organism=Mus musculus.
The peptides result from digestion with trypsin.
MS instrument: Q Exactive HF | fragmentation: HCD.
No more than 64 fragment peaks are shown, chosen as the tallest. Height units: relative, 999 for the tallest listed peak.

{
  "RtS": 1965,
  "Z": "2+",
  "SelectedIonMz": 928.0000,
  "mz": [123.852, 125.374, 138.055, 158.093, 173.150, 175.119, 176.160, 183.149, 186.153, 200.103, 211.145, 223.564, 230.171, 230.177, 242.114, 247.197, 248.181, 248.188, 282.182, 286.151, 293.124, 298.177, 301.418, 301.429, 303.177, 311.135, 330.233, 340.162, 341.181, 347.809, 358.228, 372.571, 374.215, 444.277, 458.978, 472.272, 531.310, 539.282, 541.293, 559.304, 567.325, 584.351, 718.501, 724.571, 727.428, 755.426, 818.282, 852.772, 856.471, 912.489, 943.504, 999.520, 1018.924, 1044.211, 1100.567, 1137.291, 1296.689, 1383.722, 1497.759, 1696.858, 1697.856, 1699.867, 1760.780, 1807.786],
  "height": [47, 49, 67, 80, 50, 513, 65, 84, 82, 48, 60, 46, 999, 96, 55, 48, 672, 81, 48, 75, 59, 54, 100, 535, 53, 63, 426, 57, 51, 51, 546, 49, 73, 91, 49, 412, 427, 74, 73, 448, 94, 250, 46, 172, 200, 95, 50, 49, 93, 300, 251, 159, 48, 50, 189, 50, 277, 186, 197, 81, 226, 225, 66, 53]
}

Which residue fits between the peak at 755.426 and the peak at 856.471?
The match is threonine (T): gap 101.045, residue mass 101.048.

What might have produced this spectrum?
(+229.16)-QNSPVTSPGSSPLAQR
Estimated probability: 99%

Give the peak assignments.
158.093 is y1-NH3 | 175.119 is y1 | 183.149 is PL-CO internal | 200.103 is AQ internal | 211.145 is PL internal | 230.171 is cleaved tag | 242.114 is SPG internal | 282.182 is PLA internal | 286.151 is y2-NH3 | 298.177 is PVT internal | 303.177 is y2 | 330.233 is a1 | 358.228 is b1 | 374.215 is y3 | 444.277 is a2 | 472.272 is b2 | 531.310 is a3 | 539.282 is PVTSPG internal | 541.293 is b3-H2O | 559.304 is b3 | 567.325 is y5-NH3 | 584.351 is y5 | 727.428 is a5 | 755.426 is b5 | 856.471 is b6 | 912.489 is y9 | 943.504 is b7 | 999.520 is y10 | 1100.567 is y11 | 1296.689 is y13 | 1383.722 is y14 | 1497.759 is y15

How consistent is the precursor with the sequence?
A theoretical m/z of 927.9972 puts the error at +3.0 ppm.

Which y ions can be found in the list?
y1, y2, y3, y5, y9, y10, y11, y13, y14 and y15.

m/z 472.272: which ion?
Identity of m/z 472.272: b2 - the first 2 residues (QN), charge 1+.

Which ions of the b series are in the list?
b1, b2, b3, b5, b6 and b7.